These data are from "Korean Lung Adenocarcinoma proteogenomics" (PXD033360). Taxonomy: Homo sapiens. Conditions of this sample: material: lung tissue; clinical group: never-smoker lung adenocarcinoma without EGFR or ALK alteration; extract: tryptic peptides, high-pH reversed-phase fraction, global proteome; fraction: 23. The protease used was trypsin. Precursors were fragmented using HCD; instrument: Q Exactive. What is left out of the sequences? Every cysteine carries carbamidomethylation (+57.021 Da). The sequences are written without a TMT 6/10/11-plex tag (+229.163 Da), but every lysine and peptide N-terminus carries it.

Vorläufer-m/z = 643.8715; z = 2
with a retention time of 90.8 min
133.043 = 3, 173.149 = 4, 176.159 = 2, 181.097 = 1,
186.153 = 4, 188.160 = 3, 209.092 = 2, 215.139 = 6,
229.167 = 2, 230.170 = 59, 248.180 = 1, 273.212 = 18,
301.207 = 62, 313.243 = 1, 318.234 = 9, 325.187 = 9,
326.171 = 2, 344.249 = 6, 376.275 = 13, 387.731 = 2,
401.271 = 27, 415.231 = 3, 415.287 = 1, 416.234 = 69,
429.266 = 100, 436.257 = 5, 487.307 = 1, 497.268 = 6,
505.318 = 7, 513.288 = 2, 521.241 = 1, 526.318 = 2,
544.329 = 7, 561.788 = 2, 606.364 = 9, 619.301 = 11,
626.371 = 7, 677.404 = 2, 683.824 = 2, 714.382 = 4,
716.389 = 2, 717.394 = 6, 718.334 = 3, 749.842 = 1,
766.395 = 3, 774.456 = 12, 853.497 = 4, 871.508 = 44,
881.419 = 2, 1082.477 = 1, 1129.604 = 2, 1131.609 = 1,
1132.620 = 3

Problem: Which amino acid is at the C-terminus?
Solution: Lysine [K].

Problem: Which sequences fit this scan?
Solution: ADPPATEK
Confidence: almost certain, 99%

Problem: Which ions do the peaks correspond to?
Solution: cleaved tag at 230.17, a1 at 273.21, b1 at 301.21, y1 at 376.28, y5²⁺ at 387.73, b2 at 416.23, y6²⁺ at 436.26, y2-H2O at 487.31, y2 at 505.32, b3 at 513.29, y3 at 606.36, y4 at 677.40, y5 at 774.46, y6-H2O at 853.50, y6 at 871.51

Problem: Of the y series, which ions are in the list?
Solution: y1, y2, y3, y4, y5 and y6.

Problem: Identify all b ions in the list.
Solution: b1, b2 and b3.

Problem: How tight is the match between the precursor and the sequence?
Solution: The mass error is +0.1 ppm, as the calculated m/z is 643.8715.

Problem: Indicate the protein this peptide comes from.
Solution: GrpE protein homolog 1, mitochondrial (GRPEL1, Q9HAV7), residues 51 to 58.